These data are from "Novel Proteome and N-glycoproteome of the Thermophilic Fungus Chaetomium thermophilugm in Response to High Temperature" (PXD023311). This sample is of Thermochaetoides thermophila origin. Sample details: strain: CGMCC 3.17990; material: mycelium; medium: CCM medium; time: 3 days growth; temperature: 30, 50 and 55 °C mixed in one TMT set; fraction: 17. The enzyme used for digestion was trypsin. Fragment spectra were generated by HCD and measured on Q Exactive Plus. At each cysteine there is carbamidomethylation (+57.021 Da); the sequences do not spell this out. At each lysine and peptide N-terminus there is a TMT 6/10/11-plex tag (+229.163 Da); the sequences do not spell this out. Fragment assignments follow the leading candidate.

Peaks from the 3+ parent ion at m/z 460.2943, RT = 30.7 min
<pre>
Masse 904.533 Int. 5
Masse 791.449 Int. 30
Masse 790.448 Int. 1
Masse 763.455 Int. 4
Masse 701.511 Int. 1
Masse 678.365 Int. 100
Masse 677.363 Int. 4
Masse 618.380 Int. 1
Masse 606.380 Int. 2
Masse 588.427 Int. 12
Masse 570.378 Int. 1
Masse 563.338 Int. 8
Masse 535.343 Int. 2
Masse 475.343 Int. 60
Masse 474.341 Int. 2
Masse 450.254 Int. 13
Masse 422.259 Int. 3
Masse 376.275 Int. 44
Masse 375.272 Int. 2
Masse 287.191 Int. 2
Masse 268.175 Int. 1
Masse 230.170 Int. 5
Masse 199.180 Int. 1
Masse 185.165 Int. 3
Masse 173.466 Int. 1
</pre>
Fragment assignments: cleaved tag = 230.17; b1 = 287.19; y1 = 376.28; a2 = 422.26; b2 = 450.25; y2 = 475.34; a3 = 535.34; b3 = 563.34; y3 = 588.43; b4 = 678.37; y4 = 701.51; a5 = 763.46; b5 = 791.45; b6 = 904.53
Proposed peptides:
1. GYIDLLVK (confident)
Mass error: -1.9 ppm
Explained intensity: 93%
Bond coverage: 7 of 7
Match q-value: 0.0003
Protein match: NADH-cytochrome b5 reductase (CTHT_0060350, G0SF05)